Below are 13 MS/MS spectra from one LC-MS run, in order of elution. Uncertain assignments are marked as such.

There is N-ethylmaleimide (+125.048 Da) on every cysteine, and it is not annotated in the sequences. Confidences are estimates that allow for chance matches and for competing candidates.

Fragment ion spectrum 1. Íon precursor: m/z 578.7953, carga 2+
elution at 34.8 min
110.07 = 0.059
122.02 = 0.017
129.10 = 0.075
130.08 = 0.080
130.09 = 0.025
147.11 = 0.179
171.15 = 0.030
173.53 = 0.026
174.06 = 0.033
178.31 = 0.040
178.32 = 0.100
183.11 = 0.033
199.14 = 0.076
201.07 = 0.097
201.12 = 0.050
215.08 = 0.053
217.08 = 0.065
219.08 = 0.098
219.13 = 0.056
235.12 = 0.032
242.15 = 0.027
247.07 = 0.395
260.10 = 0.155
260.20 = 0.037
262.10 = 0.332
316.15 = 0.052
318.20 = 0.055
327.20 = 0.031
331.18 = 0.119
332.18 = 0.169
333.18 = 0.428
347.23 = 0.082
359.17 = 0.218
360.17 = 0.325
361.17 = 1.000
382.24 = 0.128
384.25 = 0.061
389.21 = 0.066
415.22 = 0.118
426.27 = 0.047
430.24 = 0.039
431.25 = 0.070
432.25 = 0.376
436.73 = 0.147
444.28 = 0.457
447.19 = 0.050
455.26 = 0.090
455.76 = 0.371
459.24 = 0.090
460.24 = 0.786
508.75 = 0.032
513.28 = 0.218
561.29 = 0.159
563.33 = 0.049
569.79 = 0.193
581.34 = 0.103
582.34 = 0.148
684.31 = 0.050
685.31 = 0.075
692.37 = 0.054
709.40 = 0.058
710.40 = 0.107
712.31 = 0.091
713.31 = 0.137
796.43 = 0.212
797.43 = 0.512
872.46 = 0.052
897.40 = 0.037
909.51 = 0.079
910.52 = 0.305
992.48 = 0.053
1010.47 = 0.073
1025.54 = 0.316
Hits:
  MDLSQHPSIK isolated at M+1 | confident, 99%
Bonds covered: 8 of 9
Annotated peaks: y1 147.11 | y2 260.20 | y3 347.23 | y4 444.28 | y5 581.34 | y6 709.40 | y7 796.43 | y8 909.51 | y8(2+) 455.26 | b2 247.07 | b4 447.19 | b6 712.31 | y1-H2O 129.10 | y1-NH3 130.08 | y4-H2O 426.27 | y5-H2O 563.33 | y6-NH3 692.37 | a2 219.08 | a6 684.31 | precursor-NH3(2+) 569.79 | DLS internal 316.15 | imm(H) 110.07 | y8(2+) 13C 455.76 | y5 13C 582.34 | b6 13C 713.31 | y7 13C 797.43 | y8 13C 910.52

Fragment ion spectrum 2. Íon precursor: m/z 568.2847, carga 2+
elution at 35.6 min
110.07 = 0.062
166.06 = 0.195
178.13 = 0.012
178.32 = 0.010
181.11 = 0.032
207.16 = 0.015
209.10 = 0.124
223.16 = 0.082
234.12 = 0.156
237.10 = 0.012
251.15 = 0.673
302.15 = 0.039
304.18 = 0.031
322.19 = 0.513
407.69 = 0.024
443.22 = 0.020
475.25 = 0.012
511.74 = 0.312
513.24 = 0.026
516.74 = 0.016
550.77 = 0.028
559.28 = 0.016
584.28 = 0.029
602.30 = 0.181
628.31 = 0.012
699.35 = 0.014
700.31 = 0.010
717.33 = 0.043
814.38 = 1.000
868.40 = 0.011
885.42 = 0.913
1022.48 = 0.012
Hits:
  IHAPDSGRPW | confident, 99%
Bonds covered: 6 of 9
Annotated peaks: y2 302.15 | y5 602.30 | y6 717.33 | y7 814.38 | y7(2+) 407.69 | y8 885.42 | y8(2+) 443.22 | y9 1022.48 | y9(2+) 511.74 | b2 251.15 | b3 322.19 | y8-NH3 868.40 | b3-H2O 304.18 | a2 223.16 | precursor-H2O(2+) 559.28 | HA-CO internal 181.11 | HA internal 209.10 | PDSGR internal 513.24 | imm(H) 110.07

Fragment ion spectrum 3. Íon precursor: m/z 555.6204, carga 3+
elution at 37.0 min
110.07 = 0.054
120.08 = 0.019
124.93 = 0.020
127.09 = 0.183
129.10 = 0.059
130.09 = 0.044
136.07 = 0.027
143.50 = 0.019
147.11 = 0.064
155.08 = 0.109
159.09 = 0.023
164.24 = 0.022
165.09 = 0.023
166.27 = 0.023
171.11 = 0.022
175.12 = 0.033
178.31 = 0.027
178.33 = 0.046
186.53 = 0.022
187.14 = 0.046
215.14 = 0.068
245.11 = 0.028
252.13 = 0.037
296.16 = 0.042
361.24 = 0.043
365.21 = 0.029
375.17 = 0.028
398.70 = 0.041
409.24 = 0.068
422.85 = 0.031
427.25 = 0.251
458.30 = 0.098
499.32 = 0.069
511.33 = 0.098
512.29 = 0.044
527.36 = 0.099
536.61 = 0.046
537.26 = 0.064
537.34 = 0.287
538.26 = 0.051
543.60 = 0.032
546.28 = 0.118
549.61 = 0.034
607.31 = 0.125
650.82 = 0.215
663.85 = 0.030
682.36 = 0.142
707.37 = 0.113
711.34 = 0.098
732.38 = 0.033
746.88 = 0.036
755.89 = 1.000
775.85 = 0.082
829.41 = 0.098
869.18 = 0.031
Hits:
  GPPLSPYRN(deam)GPPAAGGR | possible, 40%
Annotated peaks: y1 175.12 | y8 682.36 | y12(2+) 607.31 | y13(2+) 650.82 | y14(2+) 707.37 | y15(2+) 755.89 | y16(3+) 536.61 | b2 155.08 | b3 252.13 | b4 365.21 | y15-H2O(2+) 746.88 | a2 127.09 | precursor-H2O(3+) 549.61 | imm(Y) 136.07

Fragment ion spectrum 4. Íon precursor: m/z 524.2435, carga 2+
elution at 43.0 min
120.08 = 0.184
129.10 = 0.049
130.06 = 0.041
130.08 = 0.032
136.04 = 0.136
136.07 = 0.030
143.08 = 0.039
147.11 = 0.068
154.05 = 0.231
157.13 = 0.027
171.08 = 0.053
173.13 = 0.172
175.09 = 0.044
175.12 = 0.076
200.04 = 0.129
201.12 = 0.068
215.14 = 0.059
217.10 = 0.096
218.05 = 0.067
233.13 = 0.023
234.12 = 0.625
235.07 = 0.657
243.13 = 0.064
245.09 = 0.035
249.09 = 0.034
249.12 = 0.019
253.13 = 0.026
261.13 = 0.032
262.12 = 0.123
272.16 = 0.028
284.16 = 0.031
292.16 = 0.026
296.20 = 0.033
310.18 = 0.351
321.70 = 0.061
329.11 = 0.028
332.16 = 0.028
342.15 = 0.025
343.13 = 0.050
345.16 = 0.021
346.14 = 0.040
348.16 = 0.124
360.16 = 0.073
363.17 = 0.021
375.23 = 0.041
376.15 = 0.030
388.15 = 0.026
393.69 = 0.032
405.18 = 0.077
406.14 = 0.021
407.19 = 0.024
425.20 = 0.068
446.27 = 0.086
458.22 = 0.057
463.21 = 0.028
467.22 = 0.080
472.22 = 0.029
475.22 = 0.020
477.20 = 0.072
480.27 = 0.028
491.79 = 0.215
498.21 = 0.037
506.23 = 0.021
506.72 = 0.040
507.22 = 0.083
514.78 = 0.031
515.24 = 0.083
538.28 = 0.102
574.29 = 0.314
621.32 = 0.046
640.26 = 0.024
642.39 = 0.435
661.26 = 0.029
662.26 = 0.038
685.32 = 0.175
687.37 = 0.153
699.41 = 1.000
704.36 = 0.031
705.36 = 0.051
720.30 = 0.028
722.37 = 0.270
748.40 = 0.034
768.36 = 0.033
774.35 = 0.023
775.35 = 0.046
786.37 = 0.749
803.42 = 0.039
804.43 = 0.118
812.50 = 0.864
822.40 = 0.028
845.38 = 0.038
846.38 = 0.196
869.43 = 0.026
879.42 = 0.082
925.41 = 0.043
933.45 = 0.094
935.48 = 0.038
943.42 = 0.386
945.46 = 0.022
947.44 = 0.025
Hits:
  NFTM(ox)LDYK | confident, 99%
Bonds covered: 7 of 7
Annotated peaks: y1 147.11 | y2 310.18 | y3 425.20 | y4 538.28 | y5 685.32 | y6 786.37 | y6(2+) 393.69 | y7 933.45 | y7(2+) 467.22 | b2 262.12 | b3 363.17 | y1-H2O 129.10 | y1-NH3 130.08 | y2-H2O 292.16 | y3-H2O 407.19 | y5-CH4SO 621.32 | y6-CH4SO 722.37 | y6-H2O 768.36 | y7-CH4SO 869.43 | y7-H2O(2+) 458.22 | b2-NH3 245.09 | b3-H2O 345.16 | b3-NH3 346.14 | b6-H2O 720.30 | a2 234.12 | precursor-H2O(2+) 515.24 | M(ox)LD internal 376.15 | TM(ox)LD internal 477.20 | imm(F) 120.08 | imm(Y) 136.07

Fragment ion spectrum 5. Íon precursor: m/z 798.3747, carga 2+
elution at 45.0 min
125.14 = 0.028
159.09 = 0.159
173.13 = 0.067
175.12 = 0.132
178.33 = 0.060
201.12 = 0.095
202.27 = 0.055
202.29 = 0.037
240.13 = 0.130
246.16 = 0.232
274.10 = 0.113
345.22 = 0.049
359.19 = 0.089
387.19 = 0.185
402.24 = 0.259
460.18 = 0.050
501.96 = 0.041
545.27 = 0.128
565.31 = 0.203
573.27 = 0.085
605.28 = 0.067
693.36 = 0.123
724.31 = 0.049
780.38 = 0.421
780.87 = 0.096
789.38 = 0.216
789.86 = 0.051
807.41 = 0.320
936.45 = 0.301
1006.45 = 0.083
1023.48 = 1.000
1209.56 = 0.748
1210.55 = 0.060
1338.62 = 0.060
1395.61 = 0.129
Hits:
  LSGEWSENQYGVAR | confident, 99%
Bonds covered: 12 of 13
Annotated peaks: y1 175.12 | y2 246.16 | y3 345.22 | y4 402.24 | y5 565.31 | y6 693.36 | y7 807.41 | y8 936.45 | y9 1023.48 | y10 1209.56 | y10(2+) 605.28 | y11 1338.62 | y12 1395.61 | b2 201.12 | b4 387.19 | b5 573.27 | y9-NH3 1006.45 | b3-H2O 240.13 | a2 173.13 | a4 359.19 | a5 545.27 | precursor-H2O(2+) 789.38 | precursor-NH3(2+) 789.86 | SGE internal 274.10 | SGEW internal 460.18 | imm(W) 159.09

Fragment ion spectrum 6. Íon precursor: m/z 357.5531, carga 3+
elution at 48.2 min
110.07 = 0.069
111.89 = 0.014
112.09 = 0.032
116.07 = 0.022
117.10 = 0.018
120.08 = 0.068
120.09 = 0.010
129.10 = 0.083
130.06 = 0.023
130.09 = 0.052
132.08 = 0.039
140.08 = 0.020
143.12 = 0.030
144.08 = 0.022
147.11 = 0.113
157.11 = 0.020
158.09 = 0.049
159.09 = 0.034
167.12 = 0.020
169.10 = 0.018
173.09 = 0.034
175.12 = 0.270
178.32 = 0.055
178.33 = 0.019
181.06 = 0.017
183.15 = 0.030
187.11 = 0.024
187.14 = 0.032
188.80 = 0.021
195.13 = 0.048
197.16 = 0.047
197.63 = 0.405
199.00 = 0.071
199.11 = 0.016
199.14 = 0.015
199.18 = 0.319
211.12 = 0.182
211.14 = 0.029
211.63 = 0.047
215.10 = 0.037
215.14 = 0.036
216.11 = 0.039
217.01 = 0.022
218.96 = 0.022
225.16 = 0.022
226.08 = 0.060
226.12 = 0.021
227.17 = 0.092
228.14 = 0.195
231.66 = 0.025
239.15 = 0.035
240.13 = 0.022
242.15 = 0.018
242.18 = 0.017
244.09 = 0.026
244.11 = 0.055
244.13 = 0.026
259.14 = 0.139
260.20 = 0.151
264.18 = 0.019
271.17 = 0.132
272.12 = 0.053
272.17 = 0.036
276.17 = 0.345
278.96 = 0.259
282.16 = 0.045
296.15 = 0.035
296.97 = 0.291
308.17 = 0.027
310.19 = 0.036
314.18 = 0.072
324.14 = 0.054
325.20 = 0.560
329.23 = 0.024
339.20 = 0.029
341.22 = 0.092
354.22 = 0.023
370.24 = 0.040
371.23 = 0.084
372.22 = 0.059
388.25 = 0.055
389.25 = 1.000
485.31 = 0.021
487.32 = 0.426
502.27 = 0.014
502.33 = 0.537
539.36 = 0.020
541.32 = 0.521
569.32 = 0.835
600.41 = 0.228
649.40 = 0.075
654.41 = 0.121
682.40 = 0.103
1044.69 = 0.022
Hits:
  ARPPFILTR | confident, 99%
Bonds covered: 7 of 8
Annotated peaks: y1 175.12 | y2 276.17 | y3 389.25 | y3(2+) 195.13 | y4 502.33 | y5 649.40 | b2 228.14 | b3 325.20 | b4(2+) 211.63 | b5 569.32 | b6 682.40 | y1-H2O 157.11 | y1-NH3 158.09 | y2-NH3 259.14 | y3-H2O 371.23 | y3-NH3 372.22 | y4-NH3 485.31 | b2-NH3 211.12 | b3-NH3 308.17 | a5 541.32 | a6 654.41 | LT-CO internal 187.14 | IL-CO internal 199.18 | LT internal 215.14 | IL internal 227.17 | imm(R-NH3) 112.09 | imm(F) 120.08

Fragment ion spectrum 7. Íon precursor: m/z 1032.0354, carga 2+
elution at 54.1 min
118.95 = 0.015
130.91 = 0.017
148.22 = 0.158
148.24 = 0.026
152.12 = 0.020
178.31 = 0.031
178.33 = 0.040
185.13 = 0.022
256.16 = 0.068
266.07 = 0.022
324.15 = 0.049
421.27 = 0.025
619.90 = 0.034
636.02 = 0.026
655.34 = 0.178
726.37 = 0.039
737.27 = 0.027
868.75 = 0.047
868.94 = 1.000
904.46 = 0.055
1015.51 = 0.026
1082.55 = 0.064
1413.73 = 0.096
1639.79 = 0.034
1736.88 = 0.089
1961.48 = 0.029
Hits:
  ALAAPPEPSTLTSTAPPAGEGK | probable, 90%
Bonds covered: 8 of 21
Annotated peaks: y7 655.34 | y8 726.37 | y11 1015.51 | y15 1413.73 | y17 1639.79 | y18 1736.88 | y18(2+) 868.94 | y19(2+) 904.46 | b2 185.13 | b3 256.16 | PPE internal 324.15

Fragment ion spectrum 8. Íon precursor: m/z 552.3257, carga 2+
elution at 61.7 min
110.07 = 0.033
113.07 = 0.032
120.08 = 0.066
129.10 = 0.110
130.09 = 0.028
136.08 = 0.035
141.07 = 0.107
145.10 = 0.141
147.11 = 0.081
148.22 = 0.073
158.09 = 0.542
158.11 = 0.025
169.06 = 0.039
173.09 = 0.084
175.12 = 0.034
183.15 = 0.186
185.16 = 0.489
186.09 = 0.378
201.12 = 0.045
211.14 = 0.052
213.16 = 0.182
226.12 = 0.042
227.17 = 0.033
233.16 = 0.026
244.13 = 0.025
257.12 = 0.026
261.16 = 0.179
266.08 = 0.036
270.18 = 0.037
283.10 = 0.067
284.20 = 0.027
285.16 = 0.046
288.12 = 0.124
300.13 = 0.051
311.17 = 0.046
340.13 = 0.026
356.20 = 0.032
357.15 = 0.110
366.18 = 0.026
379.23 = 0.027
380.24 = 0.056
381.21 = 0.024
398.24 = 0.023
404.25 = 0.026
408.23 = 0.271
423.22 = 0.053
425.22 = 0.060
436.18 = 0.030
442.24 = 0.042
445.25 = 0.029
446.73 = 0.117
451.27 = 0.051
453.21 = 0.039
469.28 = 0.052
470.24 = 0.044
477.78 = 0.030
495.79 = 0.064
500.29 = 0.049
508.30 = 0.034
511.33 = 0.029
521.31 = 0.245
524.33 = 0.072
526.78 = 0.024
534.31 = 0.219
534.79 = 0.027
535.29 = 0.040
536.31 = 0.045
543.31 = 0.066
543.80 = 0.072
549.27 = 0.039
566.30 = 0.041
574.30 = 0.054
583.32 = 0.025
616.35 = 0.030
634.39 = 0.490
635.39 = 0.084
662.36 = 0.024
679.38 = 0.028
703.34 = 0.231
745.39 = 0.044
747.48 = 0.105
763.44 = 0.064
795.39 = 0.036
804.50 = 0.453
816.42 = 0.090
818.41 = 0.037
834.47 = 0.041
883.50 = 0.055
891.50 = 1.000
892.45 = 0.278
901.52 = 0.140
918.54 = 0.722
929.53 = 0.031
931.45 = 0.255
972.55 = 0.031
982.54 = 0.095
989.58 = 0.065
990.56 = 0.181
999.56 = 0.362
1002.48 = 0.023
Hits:
  IVGAQVLFEK | confident, 99%
Bonds covered: 8 of 9
Annotated peaks: y1 147.11 | y3 423.22 | y4 536.31 | y6 763.44 | y7 834.47 | y8 891.50 | y9 990.56 | y9(2+) 495.79 | b2 213.16 | b3 270.18 | b5 469.28 | y1-H2O 129.10 | y1-NH3 130.09 | y9-H2O 972.55 | b5-H2O 451.27 | a2 185.16 | GAQ internal 257.12 | VGAQ internal 356.20 | imm(F) 120.08

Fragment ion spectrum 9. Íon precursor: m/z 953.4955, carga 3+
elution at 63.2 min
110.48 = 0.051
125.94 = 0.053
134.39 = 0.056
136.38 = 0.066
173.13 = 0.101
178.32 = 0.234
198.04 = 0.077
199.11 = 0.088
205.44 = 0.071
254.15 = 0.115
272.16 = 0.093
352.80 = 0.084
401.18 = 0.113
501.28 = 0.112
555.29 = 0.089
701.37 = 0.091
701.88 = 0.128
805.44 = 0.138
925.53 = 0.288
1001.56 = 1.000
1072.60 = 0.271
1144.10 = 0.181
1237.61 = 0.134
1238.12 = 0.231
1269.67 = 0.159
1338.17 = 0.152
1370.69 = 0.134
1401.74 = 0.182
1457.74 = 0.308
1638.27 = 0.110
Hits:
  LASIGMPTRENVTSPTMAPVSSQALATK | probable, 90%
Bonds covered: 8 of 27
Annotated peaks: y8 805.44 | y10 1001.56 | y10(2+) 501.28 | y11 1072.60 | y14 1401.74 | y14(2+) 701.37 | y24(2+) 1237.61 | b3 272.16 | b12 1269.67 | b13 1370.69 | b14 1457.74 | b3-H2O 254.15 | b6-H2O 555.29 | PT internal 199.11 | PTMA internal 401.18

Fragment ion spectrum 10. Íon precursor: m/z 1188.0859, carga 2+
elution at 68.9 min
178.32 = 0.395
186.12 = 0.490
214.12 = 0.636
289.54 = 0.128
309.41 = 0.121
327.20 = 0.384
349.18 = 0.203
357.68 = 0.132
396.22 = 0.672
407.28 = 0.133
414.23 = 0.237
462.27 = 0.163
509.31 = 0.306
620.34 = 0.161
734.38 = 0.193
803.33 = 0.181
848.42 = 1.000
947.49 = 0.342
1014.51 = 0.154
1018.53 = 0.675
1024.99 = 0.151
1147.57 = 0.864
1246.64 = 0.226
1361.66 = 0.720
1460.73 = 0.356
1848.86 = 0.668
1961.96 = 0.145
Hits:
  NVISIGSDEVDVEAVNNGTLSSR | confident, 99%
Bonds covered: 15 of 22
Annotated peaks: y3 349.18 | y4 462.27 | y6 620.34 | y7 734.38 | y8 848.42 | y9 947.49 | y10 1018.53 | y11 1147.57 | y12 1246.64 | y13 1361.66 | y14 1460.73 | y18 1848.86 | y19 1961.96 | y20(2+) 1024.99 | b2 214.12 | b3 327.20 | b4 414.23 | b10 1014.51 | b4-H2O 396.22 | b5-H2O 509.31 | a2 186.12

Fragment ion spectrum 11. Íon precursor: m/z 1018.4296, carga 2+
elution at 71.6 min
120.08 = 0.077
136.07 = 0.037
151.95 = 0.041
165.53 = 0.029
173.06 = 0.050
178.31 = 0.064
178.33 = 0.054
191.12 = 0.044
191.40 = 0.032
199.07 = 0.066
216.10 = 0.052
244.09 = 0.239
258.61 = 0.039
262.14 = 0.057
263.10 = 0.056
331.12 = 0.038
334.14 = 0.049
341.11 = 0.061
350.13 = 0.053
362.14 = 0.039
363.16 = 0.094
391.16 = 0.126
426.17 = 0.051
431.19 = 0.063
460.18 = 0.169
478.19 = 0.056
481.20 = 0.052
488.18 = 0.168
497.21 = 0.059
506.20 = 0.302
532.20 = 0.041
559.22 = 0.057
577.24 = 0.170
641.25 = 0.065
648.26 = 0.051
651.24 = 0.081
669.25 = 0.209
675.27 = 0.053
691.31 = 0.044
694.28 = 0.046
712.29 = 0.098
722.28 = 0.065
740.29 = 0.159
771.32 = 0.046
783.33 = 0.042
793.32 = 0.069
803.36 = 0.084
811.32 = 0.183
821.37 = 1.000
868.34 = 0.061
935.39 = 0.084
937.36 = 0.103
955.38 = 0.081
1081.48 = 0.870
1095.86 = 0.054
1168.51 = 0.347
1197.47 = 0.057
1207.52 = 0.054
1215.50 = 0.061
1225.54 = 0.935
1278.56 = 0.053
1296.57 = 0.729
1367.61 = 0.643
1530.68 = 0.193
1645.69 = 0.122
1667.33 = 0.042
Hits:
  N(deam)GAFDYAAGSPYPFADEDK | confident, 99%
Bonds covered: 12 of 18
Annotated peaks: y2 262.14 | y5 577.24 | y7 821.37 | y9 1081.48 | y10 1168.51 | y11 1225.54 | y12 1296.57 | y13 1367.61 | b2 173.06 | b3 244.09 | b4 391.16 | b6 669.25 | b7 740.29 | b8 811.32 | b9 868.34 | b10 955.38 | b12 1215.50 | b16 1645.69 | y7-H2O 803.36 | y11-H2O 1207.52 | y12-H2O 1278.56 | b5-H2O 488.18 | b6-H2O 651.24 | b7-H2O 722.28 | b8-H2O 793.32 | b10-H2O 937.36 | a3 216.10 | a4 363.16 | a6 641.25 | a7 712.29 | a8 783.33 | FD internal 263.10 | DYA internal 350.13 | FDY internal 426.17 | PFAD internal 431.19 | PFADED internal 675.27 | PYPFAD internal 691.31 | imm(F) 120.08 | imm(Y) 136.07

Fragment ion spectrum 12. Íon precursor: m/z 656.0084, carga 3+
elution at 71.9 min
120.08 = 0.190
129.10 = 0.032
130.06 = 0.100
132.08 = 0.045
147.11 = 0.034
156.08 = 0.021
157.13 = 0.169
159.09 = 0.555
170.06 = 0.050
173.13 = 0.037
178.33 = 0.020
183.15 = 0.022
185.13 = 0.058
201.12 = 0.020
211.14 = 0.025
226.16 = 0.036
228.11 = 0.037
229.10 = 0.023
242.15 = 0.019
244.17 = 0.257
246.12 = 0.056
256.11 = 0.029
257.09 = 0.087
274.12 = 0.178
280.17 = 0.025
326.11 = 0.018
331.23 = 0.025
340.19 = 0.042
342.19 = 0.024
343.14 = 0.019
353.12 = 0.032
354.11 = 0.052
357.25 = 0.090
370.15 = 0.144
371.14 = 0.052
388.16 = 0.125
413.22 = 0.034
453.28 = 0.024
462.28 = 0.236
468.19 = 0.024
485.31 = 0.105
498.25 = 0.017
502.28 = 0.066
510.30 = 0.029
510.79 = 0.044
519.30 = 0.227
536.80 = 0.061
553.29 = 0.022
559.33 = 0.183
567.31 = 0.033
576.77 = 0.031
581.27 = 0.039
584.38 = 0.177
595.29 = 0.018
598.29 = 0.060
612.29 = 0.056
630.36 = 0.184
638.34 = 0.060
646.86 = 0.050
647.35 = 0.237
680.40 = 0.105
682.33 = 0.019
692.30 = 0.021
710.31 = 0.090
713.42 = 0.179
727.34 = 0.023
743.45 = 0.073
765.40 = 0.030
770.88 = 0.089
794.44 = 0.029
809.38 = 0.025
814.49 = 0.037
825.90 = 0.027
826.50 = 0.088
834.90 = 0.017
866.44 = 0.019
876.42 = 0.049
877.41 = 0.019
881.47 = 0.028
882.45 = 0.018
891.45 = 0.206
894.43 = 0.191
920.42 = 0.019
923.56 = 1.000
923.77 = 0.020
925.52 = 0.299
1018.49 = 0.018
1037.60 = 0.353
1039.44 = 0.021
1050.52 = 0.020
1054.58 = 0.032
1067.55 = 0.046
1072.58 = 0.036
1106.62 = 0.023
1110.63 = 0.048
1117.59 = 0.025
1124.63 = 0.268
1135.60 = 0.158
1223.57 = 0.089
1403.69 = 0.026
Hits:
  AILQHDSEFQ(-nh3)AIAPMLAK | likely, 75%
Annotated peaks: y1 147.11 | y3 331.23 | y4 462.28 | y5 559.33 | y5(2+) 280.17 | y6 630.36 | y7 743.45 | y8 814.49 | y9 925.52 | y10 1072.58 | y10(2+) 536.80 | y13 1403.69 | y14(2+) 770.88 | y15(2+) 834.90 | y16(2+) 891.45 | b2 185.13 | b7 765.40 | b8 894.43 | b10(2+) 576.77 | b11 1223.57 | b11(2+) 612.29 | y1-H2O 129.10 | y2-NH3 201.12 | y15-H2O(2+) 825.90 | y16-H2O(2+) 882.45 | b8-H2O 876.42 | b8-NH3 877.41 | b15-H2O(2+) 809.38 | a2 157.13 | a8 866.44 | PML internal 342.19 | IAPM internal 413.22 | imm(F) 120.08

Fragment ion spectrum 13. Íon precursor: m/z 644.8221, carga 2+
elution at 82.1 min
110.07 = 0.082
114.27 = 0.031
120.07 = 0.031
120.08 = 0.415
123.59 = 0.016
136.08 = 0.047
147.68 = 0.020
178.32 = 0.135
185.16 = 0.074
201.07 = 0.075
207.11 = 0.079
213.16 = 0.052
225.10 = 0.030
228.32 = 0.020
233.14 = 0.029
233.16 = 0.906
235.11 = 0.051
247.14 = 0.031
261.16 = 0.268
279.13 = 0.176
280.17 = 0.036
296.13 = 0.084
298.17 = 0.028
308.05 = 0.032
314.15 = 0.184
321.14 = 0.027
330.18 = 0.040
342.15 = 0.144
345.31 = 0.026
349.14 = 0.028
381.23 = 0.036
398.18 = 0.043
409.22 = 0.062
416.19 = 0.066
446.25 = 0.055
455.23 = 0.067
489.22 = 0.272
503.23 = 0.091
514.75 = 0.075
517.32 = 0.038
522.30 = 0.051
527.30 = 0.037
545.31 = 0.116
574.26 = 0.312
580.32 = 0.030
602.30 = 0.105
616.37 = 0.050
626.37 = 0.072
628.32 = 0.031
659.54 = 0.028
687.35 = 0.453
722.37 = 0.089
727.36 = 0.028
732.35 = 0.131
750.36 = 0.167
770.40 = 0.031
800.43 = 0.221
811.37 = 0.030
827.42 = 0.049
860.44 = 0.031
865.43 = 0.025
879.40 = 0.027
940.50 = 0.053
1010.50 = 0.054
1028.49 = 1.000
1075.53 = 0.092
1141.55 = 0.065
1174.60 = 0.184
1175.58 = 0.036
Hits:
  FICLLASHPY | confident, 99%
Bonds covered: 7 of 9
Annotated peaks: y2 279.13 | y3 416.19 | y4 503.23 | y5 574.26 | y6 687.35 | y7 800.43 | y8 1028.49 | y8(2+) 514.75 | b2 261.16 | b3 489.22 | b4 602.30 | y3-H2O 398.18 | a2 233.16 | SH internal 225.10 | ASH internal 296.13 | IC-CO internal 314.15 | IC internal 342.15 | LASH internal 409.22 | ICL internal 455.23 | imm(H) 110.07 | imm(F) 120.08 | imm(Y) 136.08

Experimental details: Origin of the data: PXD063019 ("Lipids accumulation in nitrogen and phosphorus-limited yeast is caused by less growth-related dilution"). Species listed for the study: Yarrowia lipolytica and Rhodotorula toruloides. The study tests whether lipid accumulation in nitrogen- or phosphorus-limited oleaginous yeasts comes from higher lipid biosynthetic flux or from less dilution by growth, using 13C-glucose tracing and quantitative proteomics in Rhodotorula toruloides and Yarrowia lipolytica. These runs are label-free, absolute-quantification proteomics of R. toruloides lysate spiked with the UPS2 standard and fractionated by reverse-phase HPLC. Recorded for this sample: strain: IFO0880; material: cells; method: label-free data-dependent acquisition, Orbitrap Fusion Lumos. Proteins were subjected to digestion with trypsin. Fragmentation: HCD.